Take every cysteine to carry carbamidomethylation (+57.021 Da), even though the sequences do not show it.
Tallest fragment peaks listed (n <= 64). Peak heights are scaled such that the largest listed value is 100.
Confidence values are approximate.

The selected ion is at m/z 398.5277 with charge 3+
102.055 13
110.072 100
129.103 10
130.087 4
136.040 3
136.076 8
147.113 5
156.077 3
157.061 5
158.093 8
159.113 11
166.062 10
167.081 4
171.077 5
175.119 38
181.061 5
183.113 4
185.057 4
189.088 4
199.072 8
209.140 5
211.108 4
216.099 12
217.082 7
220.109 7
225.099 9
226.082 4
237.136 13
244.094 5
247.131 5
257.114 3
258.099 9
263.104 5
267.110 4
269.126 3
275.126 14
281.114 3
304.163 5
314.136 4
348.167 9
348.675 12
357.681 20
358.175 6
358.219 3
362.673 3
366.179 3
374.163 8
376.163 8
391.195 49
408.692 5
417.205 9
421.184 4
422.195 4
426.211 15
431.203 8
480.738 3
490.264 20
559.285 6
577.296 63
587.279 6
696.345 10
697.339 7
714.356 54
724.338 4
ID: NEVHHSVSER
Assignment confidence: 0.99
Modifications: none
Molecular formula: C48H76N18O18
Share of listed intensity explained: 73%
Measured neutral mass: 1192.561 Da
Order taken from the database: N1-E2
Fragment assignments: y1 +R 175.119, y2 +E 304.163, y3 +S 391.195, y4 +V 490.264, y5 +S 577.296, y6 +H 714.356, y6²⁺ 357.681, y7²⁺ +H 426.211, b2 +NE 244.094, y1-NH3 158.093, y5-H2O 559.285, y6-H2O 696.345, y6-H2O²⁺ 348.675, y7-H2O²⁺ 417.205, b2-H2O 226.082, a2 216.099, SE-CO internal 189.088, SE-H2O internal 199.072, VH-CO internal 209.140, SE internal 217.082, HS internal 225.099, VH internal 237.136, HH-CO internal 247.131, HH internal 275.126, EVH-H2O internal 348.167, EVH internal 366.179, immonium E 102.055, immonium H 110.072

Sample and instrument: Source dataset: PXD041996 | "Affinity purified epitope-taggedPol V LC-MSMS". Organism of origin: Arabidopsis thaliana. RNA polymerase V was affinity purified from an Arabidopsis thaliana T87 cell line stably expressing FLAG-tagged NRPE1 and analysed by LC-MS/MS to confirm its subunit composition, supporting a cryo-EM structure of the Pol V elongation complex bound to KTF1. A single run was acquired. Proteins were subjected to digestion with trypsin. Instrument: Q Exactive; fragmentation: HCD.